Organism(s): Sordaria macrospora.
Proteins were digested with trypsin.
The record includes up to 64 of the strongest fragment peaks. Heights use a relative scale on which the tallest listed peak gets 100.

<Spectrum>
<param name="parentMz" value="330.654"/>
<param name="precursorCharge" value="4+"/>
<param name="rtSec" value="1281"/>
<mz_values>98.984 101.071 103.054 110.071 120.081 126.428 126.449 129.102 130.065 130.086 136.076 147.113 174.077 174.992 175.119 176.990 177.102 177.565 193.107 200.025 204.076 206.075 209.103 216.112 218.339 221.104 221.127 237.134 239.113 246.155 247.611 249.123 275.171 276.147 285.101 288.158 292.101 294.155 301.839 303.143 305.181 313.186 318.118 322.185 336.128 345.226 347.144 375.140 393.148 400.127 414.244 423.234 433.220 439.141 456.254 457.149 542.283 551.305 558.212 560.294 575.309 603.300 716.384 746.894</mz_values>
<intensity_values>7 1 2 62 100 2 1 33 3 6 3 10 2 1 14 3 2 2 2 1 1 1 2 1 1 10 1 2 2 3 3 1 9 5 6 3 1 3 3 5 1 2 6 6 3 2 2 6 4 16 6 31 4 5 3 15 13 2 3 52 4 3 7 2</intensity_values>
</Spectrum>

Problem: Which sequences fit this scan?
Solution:
  HM(+15.99)DGFGVHTFR: 0.99

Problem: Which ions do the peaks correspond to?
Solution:
m/z 120.08: Imm-F
m/z 110.07: Imm-H
m/z 560.29: y4
m/z 423.23: y3
m/z 400.13: b3
m/z 457.15: b4
m/z 175.12: y1
m/z 542.28: y4-H2O
m/z 221.10: b2-CH4SO
m/z 716.38: y6
m/z 285.10: b2
m/z 322.19: y2
m/z 439.14: b4-H2O
m/z 393.15: b4-CH4SO
m/z 294.16: internal GVH
m/z 336.13: b3-CH4SO
m/z 239.11: internal HT
m/z 237.13: internal VH
m/z 249.12: internal TF
m/z 221.13: internal TF-CO

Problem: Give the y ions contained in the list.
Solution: y1, y2, y3, y4 and y6.